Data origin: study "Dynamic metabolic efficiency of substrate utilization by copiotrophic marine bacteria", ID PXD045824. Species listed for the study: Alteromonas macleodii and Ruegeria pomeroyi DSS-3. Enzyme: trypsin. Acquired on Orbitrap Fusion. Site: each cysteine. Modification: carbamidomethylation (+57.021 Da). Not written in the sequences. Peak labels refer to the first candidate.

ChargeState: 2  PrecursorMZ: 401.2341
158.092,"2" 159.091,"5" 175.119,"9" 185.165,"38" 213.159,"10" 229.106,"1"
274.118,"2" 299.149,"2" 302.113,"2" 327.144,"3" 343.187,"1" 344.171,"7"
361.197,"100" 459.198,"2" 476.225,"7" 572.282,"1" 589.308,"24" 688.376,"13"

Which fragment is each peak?
175.12: y1 +R
476.23: y4 +M[Oxidation]GP
589.31: y5 +L
688.38: y6 +V
213.16: b2 +LV
158.09: y1-17
459.20: y4-17
572.28: y5-17
185.17: a2
302.11: internal-M[Oxidation]GP

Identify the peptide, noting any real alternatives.
LVLM[Oxidation]GPR (0.98)

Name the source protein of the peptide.
3-methylmercaptopropionyl-CoA ligase (dmdB, Q5LRT0, Ruegeria pomeroyi), residues 138 to 144.

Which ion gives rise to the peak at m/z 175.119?
m/z 175.119 is labelled y1, which refers to the last residue (R), charge 1+.

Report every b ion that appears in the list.
b2.

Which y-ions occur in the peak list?
y1, y4, y5 and y6.